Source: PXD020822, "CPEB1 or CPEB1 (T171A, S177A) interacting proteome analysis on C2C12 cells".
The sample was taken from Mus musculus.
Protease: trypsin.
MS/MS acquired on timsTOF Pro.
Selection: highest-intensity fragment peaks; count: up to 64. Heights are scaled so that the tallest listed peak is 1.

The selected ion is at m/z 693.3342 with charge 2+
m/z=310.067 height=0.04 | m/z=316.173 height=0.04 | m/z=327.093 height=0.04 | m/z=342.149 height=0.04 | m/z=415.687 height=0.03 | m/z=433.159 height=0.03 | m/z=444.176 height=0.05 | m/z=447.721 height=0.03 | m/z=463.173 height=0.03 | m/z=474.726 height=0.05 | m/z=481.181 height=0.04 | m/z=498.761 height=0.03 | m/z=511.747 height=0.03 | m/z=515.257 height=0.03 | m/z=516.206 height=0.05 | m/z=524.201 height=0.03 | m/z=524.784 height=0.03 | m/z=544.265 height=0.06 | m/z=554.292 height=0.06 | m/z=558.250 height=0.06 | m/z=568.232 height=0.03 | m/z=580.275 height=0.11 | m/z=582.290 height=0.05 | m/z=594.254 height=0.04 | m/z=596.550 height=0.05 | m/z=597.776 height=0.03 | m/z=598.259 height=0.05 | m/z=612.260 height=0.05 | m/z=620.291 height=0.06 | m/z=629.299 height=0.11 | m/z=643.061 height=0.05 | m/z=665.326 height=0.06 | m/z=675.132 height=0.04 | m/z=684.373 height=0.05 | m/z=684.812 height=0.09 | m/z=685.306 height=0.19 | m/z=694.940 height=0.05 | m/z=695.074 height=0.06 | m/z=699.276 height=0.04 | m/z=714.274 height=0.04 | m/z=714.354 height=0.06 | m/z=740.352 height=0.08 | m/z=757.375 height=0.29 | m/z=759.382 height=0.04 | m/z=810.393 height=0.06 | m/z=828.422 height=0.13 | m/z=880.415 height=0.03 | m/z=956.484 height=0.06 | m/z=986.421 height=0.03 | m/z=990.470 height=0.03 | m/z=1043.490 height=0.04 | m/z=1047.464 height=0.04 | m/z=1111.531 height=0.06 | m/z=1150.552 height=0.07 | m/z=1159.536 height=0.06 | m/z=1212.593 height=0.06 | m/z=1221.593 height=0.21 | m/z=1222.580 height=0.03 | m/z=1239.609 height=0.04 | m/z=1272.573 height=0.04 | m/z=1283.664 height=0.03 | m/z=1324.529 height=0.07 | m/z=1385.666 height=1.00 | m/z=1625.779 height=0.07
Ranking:
  LNDSQAPKADAQQ (prob. 99%)
Modified residues: none; Formula: C56H92N18O23; Intensity explained: 51%; Bonds covered: 6 of 12; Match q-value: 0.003; Taxon: Staphylococcus aureus; Cleavage: one end was not made by the enzyme; Residues whose order the peaks leave open: N2-S4, P7-A11
Peak identities: 444.176 y4-NH3, 511.747 b10-H2O++, 558.250 b5, 612.260 b6-NH3, 620.291 b12++, 629.299 b6, 684.812 precursor-NH3++, 740.352 y7-NH3, 757.375 y7, 828.422 y8, 956.484 y9, 1111.531 b11, 1221.593 b12-H2O, 1222.580 b12-NH3, 1239.609 b12, 1272.573 y12, 1385.666 precursor